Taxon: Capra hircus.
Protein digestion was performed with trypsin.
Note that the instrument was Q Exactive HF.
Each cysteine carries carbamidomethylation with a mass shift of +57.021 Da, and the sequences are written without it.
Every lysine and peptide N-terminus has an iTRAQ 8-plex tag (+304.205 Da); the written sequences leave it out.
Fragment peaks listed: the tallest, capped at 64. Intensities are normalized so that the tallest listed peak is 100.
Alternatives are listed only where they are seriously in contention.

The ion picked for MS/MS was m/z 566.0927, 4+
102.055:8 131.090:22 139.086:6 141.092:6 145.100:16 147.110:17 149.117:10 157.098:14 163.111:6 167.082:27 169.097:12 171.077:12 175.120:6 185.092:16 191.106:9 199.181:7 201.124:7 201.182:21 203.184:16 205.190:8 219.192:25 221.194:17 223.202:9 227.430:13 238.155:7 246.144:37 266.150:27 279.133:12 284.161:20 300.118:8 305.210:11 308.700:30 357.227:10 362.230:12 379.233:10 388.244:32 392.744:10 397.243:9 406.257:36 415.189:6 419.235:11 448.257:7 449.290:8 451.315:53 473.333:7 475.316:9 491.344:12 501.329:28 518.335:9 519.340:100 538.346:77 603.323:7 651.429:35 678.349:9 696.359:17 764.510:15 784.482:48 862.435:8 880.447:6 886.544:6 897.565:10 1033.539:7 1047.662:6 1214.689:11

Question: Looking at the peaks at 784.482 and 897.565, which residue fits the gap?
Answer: Gap: 113.083 | Match: leucine or isoleucine (L/I) | Residue mass: 113.084

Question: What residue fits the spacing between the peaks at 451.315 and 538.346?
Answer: That is a gap of 87.031, so it matches serine (S) (residue mass 87.032).

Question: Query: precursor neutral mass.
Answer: The neutral mass is 2260.342 Da, from (m/z − 1.00728) × 4.

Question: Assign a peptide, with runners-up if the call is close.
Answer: TLPPAISTEPSVILSK (almost certain, 99%)

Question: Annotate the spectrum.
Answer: immonium E (102.06), PPA internal (266.15), PSV internal (284.16), whole tag (305.21), LPPA internal (379.23), PSVI internal (397.24), b1 (406.26), y1 (451.32), a2 (491.34), b2-H2O (501.33), b2 (519.34), y2 (538.35), y3 (651.43), y4 (764.51), b5 (784.48), b6 (897.57), y7 (1047.66), b9 (1214.69)

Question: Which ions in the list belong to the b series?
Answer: b1, b2, b5, b6 and b9.